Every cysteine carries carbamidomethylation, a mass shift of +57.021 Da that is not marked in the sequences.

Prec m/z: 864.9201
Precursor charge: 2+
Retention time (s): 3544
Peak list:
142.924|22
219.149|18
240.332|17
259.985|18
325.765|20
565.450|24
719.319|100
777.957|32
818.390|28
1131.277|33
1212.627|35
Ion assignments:
219.149  a2
719.319  y7
818.390  y8
Rank 1: FVTVSDVYVPTDDGSK - toss-up, 60%
Neutral mass: 1727.826 Da

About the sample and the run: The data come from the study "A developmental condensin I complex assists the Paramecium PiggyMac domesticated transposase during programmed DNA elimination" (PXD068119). Sample source (organism): Paramecium tetraurelia. Enzyme: trypsin. The spectra were recorded on timsTOF Pro 2.